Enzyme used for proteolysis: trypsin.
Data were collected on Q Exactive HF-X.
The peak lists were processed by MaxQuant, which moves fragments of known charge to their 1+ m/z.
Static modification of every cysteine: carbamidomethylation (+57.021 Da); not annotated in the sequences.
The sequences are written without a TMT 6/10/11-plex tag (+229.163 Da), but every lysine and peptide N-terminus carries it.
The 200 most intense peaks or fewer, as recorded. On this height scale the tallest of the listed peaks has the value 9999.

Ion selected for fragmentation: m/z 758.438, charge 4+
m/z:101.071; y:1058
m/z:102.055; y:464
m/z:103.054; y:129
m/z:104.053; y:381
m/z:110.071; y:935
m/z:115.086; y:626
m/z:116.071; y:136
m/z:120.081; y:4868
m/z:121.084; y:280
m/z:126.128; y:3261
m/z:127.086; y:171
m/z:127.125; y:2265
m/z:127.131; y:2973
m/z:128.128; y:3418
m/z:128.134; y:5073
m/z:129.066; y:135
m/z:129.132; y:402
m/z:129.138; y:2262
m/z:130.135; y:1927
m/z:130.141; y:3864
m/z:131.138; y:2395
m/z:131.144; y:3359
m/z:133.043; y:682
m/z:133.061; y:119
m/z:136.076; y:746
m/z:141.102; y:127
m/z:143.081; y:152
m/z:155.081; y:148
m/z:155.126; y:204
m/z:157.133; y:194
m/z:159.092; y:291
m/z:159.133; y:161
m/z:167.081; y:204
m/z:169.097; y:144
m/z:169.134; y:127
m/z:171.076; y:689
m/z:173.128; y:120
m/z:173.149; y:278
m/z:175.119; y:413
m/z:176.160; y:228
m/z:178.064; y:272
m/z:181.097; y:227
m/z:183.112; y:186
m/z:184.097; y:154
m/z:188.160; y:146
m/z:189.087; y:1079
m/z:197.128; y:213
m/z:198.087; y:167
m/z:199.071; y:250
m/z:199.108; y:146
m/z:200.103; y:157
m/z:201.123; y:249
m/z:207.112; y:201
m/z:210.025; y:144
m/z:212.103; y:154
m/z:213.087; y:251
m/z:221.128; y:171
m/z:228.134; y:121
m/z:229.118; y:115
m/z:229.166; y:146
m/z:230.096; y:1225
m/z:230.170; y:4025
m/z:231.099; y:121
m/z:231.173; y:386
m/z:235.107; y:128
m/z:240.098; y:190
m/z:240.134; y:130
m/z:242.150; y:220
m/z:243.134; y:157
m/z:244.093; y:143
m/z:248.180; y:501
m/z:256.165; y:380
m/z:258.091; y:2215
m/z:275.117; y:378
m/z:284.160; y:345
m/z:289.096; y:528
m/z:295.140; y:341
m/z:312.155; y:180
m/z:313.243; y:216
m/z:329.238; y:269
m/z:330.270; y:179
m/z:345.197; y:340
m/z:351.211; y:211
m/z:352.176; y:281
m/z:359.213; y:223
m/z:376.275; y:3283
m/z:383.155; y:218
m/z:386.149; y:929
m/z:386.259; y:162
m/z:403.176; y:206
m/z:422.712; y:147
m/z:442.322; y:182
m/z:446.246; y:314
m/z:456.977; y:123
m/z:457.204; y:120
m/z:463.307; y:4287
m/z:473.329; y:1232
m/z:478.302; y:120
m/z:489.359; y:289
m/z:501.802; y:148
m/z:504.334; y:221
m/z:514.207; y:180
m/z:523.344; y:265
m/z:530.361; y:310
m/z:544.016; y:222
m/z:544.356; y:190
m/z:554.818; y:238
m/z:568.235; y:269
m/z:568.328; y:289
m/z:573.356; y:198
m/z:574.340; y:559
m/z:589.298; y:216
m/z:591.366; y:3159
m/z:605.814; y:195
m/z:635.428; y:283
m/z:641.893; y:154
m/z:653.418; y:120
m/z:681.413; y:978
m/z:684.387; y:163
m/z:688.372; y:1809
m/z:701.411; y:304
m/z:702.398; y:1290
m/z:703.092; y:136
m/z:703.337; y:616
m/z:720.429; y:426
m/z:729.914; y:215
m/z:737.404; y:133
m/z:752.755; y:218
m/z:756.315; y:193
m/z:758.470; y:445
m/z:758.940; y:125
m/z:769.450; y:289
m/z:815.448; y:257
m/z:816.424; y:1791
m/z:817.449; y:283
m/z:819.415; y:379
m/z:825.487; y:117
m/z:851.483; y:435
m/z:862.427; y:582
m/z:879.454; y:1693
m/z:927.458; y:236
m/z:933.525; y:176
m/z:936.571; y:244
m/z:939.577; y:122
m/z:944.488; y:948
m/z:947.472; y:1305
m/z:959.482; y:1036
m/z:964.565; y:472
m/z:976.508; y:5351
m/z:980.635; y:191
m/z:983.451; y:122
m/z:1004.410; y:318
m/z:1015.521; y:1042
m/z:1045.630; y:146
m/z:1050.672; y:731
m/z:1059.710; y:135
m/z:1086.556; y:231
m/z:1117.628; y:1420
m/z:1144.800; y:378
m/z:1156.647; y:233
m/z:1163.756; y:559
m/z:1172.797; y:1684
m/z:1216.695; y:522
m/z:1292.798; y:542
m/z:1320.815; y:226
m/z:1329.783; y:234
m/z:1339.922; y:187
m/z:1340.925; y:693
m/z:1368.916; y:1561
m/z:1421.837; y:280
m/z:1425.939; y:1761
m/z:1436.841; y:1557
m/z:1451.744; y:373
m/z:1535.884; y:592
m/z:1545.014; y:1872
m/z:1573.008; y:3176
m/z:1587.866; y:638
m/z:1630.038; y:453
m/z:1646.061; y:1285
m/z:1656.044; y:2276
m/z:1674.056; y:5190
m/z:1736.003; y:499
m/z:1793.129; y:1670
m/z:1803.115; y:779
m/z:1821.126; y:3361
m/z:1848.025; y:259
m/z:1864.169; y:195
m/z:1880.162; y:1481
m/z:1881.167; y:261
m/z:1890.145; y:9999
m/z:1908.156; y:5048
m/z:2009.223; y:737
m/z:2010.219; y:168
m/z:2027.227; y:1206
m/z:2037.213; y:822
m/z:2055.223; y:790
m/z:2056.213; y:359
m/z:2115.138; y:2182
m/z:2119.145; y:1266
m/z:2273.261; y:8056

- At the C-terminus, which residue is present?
  K = lysine.

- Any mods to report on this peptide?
  No, none to report.

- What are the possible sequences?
  DKKLPVGFTFSFPCQQSK (99%)

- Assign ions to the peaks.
  101.071 is imm(Q), 120.081 is imm(F), 121.084 is imm(F) iso1, 126.128 is reporter, 127.125 is reporter, 127.131 is reporter, 128.128 is reporter, 128.134 is reporter, 129.132 is reporter, 129.138 is reporter, 130.135 is reporter, 130.141 is reporter, 131.138 is reporter, 131.144 is reporter, 133.043 is imm(C(cam)), 169.134 is PV-CO internal, 197.128 is PV internal, 207.112 is FS-CO internal, 230.096 is PC-CO internal, 230.170 is tag ion, 231.099 is PC-CO internal iso1, 231.173 is tag ion iso1, 235.107 is FS internal, 258.091 is PC internal, 289.096 is CQ internal, 345.197 is b1, 351.211 is y4-H2O²⁺, 376.275 is y1, 386.149 is PCQ internal, 456.977 is b6³⁺, 463.307 is y2, 514.207 is PCQQ internal, 530.361 is b3²⁺, 573.356 is y3-H2O, 574.340 is y3-NH3, 591.366 is y3, 605.814 is y8²⁺, 635.428 is b5²⁺, 701.411 is y4-H2O, 702.398 is y4-NH3, 862.427 is y5-NH3, 879.454 is y5, 959.482 is y6-NH3, 976.508 is y6, 1059.710 is b3, 1144.800 is a4, 1156.647 is b14²⁺, 1172.797 is b4, 1340.925 is a6, 1368.916 is b6, 1425.939 is b7, 1545.014 is a8, 1573.008 is b8, 1646.061 is a9, 1656.044 is b9-H2O, 1674.056 is b9, 1793.129 is a10, 1803.115 is b10-H2O, 1821.126 is b10, 1880.162 is a11, 1881.167 is a11 iso1, 1890.145 is b11-H2O, 1908.156 is b11, 2027.227 is a12, 2037.213 is b12-H2O, 2055.223 is b12, 2056.213 is b12 iso1

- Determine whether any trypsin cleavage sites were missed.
  The count is 2, after K2 and K3.

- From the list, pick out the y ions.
  y1, y2, y3, y5, y6 and y8.

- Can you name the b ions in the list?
  b1, b3, b4, b5, b6, b7, b8, b9, b10, b11, b12 and b14.

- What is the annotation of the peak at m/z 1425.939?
  The peak at m/z 1425.939 is the ion b7, which here means the first 7 residues (DKKLPVG), charge 1+.